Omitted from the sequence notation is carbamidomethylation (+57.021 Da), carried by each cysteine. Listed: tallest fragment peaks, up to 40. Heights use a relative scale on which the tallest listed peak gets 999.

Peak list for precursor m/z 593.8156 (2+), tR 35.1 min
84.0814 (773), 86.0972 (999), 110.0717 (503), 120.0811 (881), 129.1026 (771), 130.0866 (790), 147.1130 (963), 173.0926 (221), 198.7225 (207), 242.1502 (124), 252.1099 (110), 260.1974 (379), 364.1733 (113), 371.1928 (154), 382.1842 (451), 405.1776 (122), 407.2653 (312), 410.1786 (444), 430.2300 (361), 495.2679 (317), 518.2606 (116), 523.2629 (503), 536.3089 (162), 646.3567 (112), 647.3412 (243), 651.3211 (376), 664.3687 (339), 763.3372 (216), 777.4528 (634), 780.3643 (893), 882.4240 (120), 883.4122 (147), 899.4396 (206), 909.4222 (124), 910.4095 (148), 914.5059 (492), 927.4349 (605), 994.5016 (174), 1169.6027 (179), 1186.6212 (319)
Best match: GTNHIQEFLK (99%)
Chemical formula: C53H83N15O16 | Monoisotopic mass: 1185.6142 Da | Backbone bonds with an ion: 7 of 9 | Protein match: 1-acyl-sn-glycerol-3-phosphate acyltransferase (FUT82_00990, A0A0B7GYV1) | Position in protein: 60-69 | Stretches of unproven order: G1-N3
Assigned peaks: 84.0814 -> imm K-NH3 | 86.0972 -> imm L/I | 110.0717 -> imm H | 120.0811 -> imm F | 129.1026 -> y1-H2O | 130.0866 -> y1-NH3 | 147.1130 -> y1 | 242.1502 -> int. IQ | 252.1099 -> int. NH | 260.1974 -> y2 | 371.1928 -> int. IQE | 382.1842 -> a4 | 405.1776 -> int. QEF | 407.2653 -> y3 | 410.1786 -> b4 | 495.2679 -> a5 | 518.2606 -> int. IQEF | 523.2629 -> b5 | 536.3089 -> y4 | 646.3567 -> y5-H2O | 647.3412 -> y5-NH3 | 651.3211 -> b6 | 664.3687 -> y5 | 763.3372 -> b7-NH3 | 777.4528 -> y6 | 780.3643 -> b7 | 899.4396 -> a8 | 909.4222 -> b8-H2O | 910.4095 -> b8-NH3 | 914.5059 -> y7 | 927.4349 -> b8 | 1186.6212 -> p

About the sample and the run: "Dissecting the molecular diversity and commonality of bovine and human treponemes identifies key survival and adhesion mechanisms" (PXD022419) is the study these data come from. Sample conditions: organism: Treponema phagedenis; material: cell pellet. Protein cleavage by trypsin. Source instrument: Q Exactive.